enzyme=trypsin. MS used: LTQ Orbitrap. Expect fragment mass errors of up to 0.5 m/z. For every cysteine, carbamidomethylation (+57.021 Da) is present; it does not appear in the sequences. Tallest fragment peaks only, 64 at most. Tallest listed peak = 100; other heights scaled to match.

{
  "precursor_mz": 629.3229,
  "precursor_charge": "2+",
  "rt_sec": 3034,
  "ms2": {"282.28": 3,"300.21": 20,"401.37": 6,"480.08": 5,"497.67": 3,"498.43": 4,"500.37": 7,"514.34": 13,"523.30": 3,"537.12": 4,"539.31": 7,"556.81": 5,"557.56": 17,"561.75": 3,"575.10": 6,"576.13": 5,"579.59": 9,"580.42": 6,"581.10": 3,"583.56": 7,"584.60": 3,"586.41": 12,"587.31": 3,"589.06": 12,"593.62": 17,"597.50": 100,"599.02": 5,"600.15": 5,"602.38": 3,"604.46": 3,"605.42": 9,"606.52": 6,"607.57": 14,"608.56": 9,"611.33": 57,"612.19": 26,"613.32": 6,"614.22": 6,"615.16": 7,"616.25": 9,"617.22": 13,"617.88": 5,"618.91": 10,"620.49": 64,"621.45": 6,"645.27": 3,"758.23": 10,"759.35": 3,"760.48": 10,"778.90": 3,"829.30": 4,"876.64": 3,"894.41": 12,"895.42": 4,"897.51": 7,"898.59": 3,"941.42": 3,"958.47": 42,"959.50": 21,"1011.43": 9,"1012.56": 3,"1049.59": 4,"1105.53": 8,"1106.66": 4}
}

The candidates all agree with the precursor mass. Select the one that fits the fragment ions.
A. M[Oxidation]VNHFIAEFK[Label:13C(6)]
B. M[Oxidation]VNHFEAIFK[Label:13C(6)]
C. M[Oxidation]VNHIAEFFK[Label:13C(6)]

The peptide is M[Oxidation]VNHFIAEFK[Label:13C(6)] (A). Series b and y, matched ions: 13 for A, 10 for B and 10 for C.

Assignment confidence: 99%
Fragment annotation: 300.21: y2+ | 500.37: y4+ | 760.48: y6+ | 897.51: y7+ | 1011.43: y8+ | 645.27: b5+ | 758.23: b6+ | 958.47: b8+ | 1105.53: b9+ | 282.28: y2-H2O+ | 941.42: b8-NH3+ | 620.49: precursor-H2O++ | 759.35: b6+ isotope | 898.59: y7+ isotope | 959.50: b8+ isotope | 1012.56: y8+ isotope | 1106.66: b9+ isotope